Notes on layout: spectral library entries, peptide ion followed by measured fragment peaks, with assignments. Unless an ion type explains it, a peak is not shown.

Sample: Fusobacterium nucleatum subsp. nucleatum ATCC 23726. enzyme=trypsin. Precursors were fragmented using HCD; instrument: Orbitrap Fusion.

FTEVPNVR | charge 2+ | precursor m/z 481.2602
102.055	5	E immonium
120.081	98	F immonium
158.093	4	y1-NH3
175.119	23	y1
203.103	8	TE-CO internal
212.103	17	PN internal
213.087	5	TE-H2O internal
221.129	35	a2
231.098	17	TE internal
231.113	42	b2-H2O
243.146	8	y4²⁺
249.124	12	b2
257.161	6	y2-NH3
274.188	4	y2
311.172	13	VPN internal
360.156	17	b3-H2O
371.204	6	y3-NH3
388.231	4	y3
468.257	27	y4-NH3
485.284	100	y4
584.352	45	y5
695.385	9	y6-H2O
713.395	59	y6
814.443	23	y7
Match confidence: confident

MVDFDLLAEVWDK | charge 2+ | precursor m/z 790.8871
147.113	23	y1
203.122	100	a2
231.117	21	b2
262.140	18	y2
300.156	16	AEV internal
314.172	11	LAE internal
346.144	24	b3
378.131	27	DFD internal
448.220	34	y3
491.215	16	DFDL internal
547.289	25	y4
676.331	12	y5
747.370	24	y6
860.455	13	y7
973.542	12	y8
1350.667	11	y11
Match confidence: confident

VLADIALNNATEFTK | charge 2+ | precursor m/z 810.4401
147.113	38	y1
185.165	100	a2
213.160	83	b2
248.161	18	y2
284.198	22	b3
300.156	77	LAD internal
371.193	29	ADIA internal
395.230	27	y3
399.225	48	b4
625.320	27	y5
924.444	29	y8
1037.527	24	y9
1108.565	34	y10
Match confidence: confident

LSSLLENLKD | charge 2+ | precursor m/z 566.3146
173.129	100	a2
183.113	34	b2-H2O
199.181	9	LL-CO internal
200.140	45	NL-CO internal
201.124	57	b2
215.139	11	LE-CO internal
227.176	9	LL internal
228.134	25	NL internal
242.187	11	LK internal
243.134	17	LE internal
244.093	15	EN internal
262.140	45	y2
270.145	46	b3-H2O
288.156	18	b3
357.177	46	LEN internal
375.224	12	y3
383.229	8	b4-H2O
401.239	8	b4
470.261	16	LLEN internal
489.267	23	y4
600.299	8	y5-H2O
618.309	27	y5
731.393	42	y6
844.477	10	y7
931.509	23	y8
1018.539	25	y9
Match confidence: confident